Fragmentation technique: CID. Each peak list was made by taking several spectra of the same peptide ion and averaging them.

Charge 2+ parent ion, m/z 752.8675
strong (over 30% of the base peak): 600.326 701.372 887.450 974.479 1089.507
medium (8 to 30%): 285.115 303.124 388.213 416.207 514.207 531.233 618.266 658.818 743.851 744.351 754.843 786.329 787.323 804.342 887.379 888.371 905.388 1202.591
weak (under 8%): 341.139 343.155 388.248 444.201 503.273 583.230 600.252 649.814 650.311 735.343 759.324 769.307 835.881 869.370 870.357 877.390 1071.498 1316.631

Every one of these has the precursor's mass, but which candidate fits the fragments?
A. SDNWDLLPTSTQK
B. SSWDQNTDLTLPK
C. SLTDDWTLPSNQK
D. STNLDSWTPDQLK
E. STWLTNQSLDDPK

Answer: D
Looking at matched b and y ions, we get 0 for A, 0 for B, 0 for C, 16 for D and 2 for E.

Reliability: 0.99
Ions assigned:
b3-H2O 285.115
b3 303.124
int. PDQ 341.139
int. NLD 343.155
a4 388.213
y3 388.248
b4 416.207
int. TNLD 444.201
y4 503.273
b5-NH3 514.207
b5 531.233
b6-H2O 600.252
y5 600.326
b6 618.266
y11-H2O^2 649.814
y11-NH3^2 650.311
y11^2 658.818
y6 701.372
p-H2O^2 743.851
p-NH3^2 744.351
b7-H2O 786.329
b7-NH3 787.323
b7 804.342
a8 877.390
b8-H2O 887.379
y7 887.450
b8-NH3 888.371
b8 905.388
y8 974.479
y9-H2O 1071.498
y9 1089.507
y10 1202.591
y11 1316.631